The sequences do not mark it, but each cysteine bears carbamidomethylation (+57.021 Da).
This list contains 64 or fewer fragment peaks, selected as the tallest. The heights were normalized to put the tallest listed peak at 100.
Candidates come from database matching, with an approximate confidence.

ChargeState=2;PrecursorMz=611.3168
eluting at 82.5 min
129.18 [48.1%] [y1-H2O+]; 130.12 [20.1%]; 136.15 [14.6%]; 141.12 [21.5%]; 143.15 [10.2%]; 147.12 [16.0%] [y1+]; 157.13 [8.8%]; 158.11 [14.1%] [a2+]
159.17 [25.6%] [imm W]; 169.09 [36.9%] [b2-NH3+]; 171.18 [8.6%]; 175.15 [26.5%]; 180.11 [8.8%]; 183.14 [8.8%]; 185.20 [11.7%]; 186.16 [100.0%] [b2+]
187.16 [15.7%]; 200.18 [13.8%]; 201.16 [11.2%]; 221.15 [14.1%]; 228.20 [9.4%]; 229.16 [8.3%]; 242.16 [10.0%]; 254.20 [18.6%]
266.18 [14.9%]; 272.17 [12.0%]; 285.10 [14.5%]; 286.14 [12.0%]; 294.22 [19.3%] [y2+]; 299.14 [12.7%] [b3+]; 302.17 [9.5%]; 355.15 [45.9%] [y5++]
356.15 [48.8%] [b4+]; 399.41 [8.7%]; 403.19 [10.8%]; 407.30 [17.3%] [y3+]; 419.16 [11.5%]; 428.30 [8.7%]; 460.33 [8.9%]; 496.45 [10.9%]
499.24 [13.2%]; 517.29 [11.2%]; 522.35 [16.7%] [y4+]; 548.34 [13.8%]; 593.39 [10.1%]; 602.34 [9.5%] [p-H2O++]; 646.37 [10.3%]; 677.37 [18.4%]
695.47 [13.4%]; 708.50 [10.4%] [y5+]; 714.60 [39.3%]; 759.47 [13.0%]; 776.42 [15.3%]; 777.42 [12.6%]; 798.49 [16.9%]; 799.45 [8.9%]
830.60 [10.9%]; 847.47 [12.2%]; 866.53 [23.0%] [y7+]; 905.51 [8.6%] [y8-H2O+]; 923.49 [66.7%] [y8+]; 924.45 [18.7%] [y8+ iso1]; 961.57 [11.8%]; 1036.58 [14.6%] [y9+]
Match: ANIGGTWDLFK, confident, 99%
PTMs: none
Chemical formula: C57H84N14O16
Calculated monoisotopic mass: 1220.6190 Da
Error: +0.1 ppm
Cleavages seen: 8 of 10
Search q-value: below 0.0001
Protein: FAD-containing monooxygenase EthA (ethA, A0R665)

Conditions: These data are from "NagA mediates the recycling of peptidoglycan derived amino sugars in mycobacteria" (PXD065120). Species: Mycolicibacterium smegmatis. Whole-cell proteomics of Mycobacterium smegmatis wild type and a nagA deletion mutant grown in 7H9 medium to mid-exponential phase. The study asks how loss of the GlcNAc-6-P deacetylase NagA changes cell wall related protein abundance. Conditions of this sample: material: whole cells; medium: Middlebrook 7H9; time: mid-exponential phase (OD600 0.8); genotype: wild type. The digest was prepared with trypsin. The measurements were made on Orbitrap Fusion. Fragments were measured at unit resolution, so match them within 0.5 m/z.